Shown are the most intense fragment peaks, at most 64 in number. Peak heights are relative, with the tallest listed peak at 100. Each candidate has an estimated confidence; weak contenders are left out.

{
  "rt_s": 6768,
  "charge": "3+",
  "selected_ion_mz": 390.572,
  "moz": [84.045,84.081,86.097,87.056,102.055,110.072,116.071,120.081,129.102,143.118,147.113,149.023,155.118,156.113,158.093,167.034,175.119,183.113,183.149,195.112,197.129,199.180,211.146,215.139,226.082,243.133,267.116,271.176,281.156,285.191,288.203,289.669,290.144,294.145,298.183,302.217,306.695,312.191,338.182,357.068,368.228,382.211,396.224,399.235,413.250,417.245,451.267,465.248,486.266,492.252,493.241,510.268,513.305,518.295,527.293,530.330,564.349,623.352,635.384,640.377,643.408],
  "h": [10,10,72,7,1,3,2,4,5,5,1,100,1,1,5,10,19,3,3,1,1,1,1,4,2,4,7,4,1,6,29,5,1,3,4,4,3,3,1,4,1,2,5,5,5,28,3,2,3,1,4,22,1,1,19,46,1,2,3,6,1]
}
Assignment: KGVQNILELR
Conf.: fair, 70%
Lower-ranked matches: KGVQNLLELR (speculative, 25%)
Neutral mass: 1168.694 Da
Peak identities under the best match: {"immonium E-H2O": 84.045, "immonium K-NH3": 84.081, "immonium L/I": 86.097, "immonium N": 87.056, "immonium E": 102.055, "y1-NH3": 158.093, "y1": 175.119, "int LE-CO": 215.139, "int LE": 243.133, "y2-NH3": 271.176, "b3": 285.191, "y2": 288.203, "b7-H2O^2": 368.228, "b4-NH3": 396.224, "y3-H2O": 399.235, "b4": 413.250, "y3": 417.245, "b5-NH3": 510.268, "y4-NH3": 513.305, "b5": 527.293, "y4": 530.330, "b6-NH3": 623.352, "b6": 640.377, "y5": 643.408}

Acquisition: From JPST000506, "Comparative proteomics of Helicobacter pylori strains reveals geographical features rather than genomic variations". Recorded for this sample: organism: Helicobacter pylori. Digested with trypsin.